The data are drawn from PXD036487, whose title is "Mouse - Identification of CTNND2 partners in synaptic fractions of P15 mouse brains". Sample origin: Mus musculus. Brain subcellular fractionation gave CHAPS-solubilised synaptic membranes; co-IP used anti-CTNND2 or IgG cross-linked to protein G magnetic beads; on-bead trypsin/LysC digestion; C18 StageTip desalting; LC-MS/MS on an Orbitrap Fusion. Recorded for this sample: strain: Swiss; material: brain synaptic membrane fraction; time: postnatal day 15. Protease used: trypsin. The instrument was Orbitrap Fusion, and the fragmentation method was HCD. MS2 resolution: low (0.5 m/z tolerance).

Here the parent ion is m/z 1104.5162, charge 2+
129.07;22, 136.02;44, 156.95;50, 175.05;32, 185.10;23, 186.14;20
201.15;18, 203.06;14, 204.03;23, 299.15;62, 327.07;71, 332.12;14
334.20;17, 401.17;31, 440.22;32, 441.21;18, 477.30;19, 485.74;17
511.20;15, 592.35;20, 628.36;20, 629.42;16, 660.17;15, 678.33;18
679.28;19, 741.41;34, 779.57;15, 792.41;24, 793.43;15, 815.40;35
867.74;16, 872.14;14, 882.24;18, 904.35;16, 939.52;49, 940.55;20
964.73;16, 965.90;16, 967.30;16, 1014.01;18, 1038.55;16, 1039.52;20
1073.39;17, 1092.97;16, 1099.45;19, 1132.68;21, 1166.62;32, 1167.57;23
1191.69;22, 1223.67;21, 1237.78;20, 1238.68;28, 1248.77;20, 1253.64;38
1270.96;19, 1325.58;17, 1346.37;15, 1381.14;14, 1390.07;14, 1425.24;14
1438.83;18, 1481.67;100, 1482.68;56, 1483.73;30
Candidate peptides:
1. YYLATDPMSGAVFLSDTNSR (confidence 99%)
Mods: none | Monoisotopic mass: 2207.0205 Da | Precursor error: -1.2 ppm | Intensity explained: 44% | Protein: Teneurin-4 (Tenm4, Q3UHK6) | Taxon: Mus musculus | Precursor neutral mass: 2207.018 Da
Annotated peaks: y1 175.05, a2 299.15, b2 327.07, b3 440.22, y4 477.30, b4 511.20, y5 592.35, y6 679.28, y14²⁺ 741.41, y7 792.41, y7+i 793.43, y8 939.52, y8+i 940.55, y9 1038.55, b10 1099.45, y11 1166.62, y11+i 1167.57, y12 1253.64, y14 1481.67, y14+i 1482.68